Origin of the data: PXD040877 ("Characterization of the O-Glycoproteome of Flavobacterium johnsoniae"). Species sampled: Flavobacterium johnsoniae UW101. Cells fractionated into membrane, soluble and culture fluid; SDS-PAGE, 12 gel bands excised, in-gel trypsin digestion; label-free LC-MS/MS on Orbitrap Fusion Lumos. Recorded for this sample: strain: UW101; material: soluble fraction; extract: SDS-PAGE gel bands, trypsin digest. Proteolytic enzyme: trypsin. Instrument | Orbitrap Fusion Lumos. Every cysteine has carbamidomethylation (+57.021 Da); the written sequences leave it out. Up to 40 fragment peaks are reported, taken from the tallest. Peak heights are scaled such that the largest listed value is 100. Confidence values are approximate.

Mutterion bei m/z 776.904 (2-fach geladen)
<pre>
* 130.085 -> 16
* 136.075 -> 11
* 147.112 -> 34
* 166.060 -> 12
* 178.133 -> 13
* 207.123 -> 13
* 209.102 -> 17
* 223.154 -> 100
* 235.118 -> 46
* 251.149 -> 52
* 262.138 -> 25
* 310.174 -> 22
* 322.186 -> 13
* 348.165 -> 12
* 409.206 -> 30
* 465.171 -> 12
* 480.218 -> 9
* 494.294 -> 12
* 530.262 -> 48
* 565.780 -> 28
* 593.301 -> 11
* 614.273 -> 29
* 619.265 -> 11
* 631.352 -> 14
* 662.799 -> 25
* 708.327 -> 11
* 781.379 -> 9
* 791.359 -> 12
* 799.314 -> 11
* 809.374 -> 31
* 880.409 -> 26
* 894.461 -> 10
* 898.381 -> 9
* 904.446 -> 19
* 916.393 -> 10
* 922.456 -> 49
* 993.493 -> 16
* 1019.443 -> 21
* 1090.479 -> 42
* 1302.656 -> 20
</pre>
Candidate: HIDNIDTLHAIYK 99%
Modifications: none; Chemical formula: C70H109N19O21; Calculated monoisotopic mass: 1551.8045 Da; Source protein: PD-(D/E)XK endonuclease-like domain-containing protein (Fjoh_0696, A5FM38); Position in protein: 481-493
Peak assignments: 130.085 [y1-NH3], 136.075 [Y immonium], 147.112 [y1], 209.102 [HA internal], 223.154 [a2], 251.149 [b2], 310.174 [y2], 322.186 [LHA internal], 348.165 [b3-H2O], 480.218 [b4], 494.294 [y4], 530.262 [b9++], 565.780 [b10++], 593.301 [b5], 631.352 [y5], 708.327 [b6], 781.379 [a7], 791.359 [b7-H2O], 809.374 [b7], 894.461 [a8], 904.446 [b8-H2O], 922.456 [b8], 1302.656 [y11]